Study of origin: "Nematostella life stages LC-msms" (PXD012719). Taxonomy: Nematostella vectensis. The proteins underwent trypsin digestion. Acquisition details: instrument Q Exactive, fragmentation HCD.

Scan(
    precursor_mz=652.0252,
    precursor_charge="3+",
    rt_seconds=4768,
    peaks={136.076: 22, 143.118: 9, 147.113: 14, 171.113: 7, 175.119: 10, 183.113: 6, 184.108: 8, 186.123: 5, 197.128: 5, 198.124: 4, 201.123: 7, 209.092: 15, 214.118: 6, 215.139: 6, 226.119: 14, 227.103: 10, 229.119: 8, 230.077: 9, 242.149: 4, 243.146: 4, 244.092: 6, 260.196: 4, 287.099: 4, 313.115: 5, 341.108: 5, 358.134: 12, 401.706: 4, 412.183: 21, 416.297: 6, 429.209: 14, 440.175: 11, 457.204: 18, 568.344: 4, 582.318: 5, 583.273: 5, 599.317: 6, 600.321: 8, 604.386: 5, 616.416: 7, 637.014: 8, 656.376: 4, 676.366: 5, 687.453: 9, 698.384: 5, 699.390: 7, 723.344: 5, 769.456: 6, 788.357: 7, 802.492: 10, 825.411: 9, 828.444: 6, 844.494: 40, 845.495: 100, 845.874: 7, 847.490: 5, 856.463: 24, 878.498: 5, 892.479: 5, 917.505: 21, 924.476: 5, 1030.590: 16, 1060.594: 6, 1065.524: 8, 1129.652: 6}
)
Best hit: NKPEINEVLDDASIIKR
Reliability: secure
Elemental formula: C84H144N24O29
Matched intensity: 21%
Bond coverage: 9 of 16
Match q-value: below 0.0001
Protein match: Centromere-associated protein E (NEMVEDRAFT_v1g194682, A7SY31)
Protein positions: 320-336
Taxon: Nematostella vectensis
Order not shown by the fragments: N1-K2, P3-I5, N6-E7, S13-I14, I15-K16
Peaks accounted for: 175.119 = y1+; 226.119 = b2-NH3+; 243.146 = b2+; 416.297 = y3+; 582.318 = b5+; 583.273 = int PEINE; 616.416 = y5+; 687.453 = y6+; 825.411 = b7+; 856.463 = y15++; 917.505 = y8+; 924.476 = b8+; 1030.590 = y9+; 1129.652 = y10+